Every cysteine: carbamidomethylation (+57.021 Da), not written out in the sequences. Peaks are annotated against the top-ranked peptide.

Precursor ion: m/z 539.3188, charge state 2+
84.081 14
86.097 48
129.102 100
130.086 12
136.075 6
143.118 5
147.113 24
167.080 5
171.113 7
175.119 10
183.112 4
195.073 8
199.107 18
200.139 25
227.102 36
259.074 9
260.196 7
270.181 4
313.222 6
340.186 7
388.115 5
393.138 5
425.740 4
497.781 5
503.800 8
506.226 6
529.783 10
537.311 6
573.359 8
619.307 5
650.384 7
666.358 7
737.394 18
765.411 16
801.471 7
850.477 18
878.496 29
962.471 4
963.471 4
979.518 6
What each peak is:
imm(K-NH3) 84.081
imm(L/I) 86.097
y1-H2O 129.102
y1-NH3 130.086
imm(Y) 136.075
y1 147.113
b2-NH3 183.112
b2 200.139
y2 260.196
b3 313.222
internal DYN 393.138
y8²⁺ 503.800
internal IDYN 506.226
y5 650.384
y6 765.411
y7 878.496
Best hit: AKIDYNLLK (99%)
PTMs: none; Formula: C50H84N12O14; Error: +0.0 ppm; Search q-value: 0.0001; Measured neutral mass: 1076.623 Da; Residues the ladder does not order: Y5-L7

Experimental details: Enzymatic digestion was performed using trypsin.